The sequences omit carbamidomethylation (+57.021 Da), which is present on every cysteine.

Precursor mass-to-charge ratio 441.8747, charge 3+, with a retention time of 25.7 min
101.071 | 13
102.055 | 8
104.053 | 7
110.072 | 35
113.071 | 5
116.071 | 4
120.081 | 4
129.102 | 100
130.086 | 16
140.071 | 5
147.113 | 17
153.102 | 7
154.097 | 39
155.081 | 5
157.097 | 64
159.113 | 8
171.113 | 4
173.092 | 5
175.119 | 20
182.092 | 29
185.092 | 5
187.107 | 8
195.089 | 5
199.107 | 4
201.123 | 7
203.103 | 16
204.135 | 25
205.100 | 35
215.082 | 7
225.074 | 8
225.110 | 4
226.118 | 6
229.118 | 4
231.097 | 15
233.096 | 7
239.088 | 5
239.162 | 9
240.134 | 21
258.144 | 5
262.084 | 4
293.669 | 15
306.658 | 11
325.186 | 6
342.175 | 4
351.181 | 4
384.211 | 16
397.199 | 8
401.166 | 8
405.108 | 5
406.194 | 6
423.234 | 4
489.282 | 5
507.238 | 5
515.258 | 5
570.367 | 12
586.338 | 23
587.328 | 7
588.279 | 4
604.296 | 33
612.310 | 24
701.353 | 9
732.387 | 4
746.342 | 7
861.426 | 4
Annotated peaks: 147.11 -> y1 +K, 204.14 -> y2 +G, 406.19 -> y4 +SD, 507.24 -> y5 +T, 604.30 -> y6 +P, 732.39 -> y7 +K, 861.43 -> y8 +E, 233.10 -> b2 +TM, 129.10 -> y1-H2O, 130.09 -> y1-NH3, 187.11 -> y2-NH3, 195.09 -> y4-NH3++, 215.08 -> b2-H2O, 205.10 -> a2, 401.17 -> int(PTSD), 102.06 -> imm E, 104.05 -> imm M
Suggested sequence: TMTEEKPTSDGK (confidence 99%)
Calculated monoisotopic mass: 1322.6024 Da; Precursor mass error: -0.1 ppm; Bond coverage: 8 of 11; Neutral mass: 1322.602 Da

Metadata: Origin (species): Arabidopsis thaliana. Proteolysis: trypsin. How were the spectra acquired? On Q Exactive Plus, using HCD.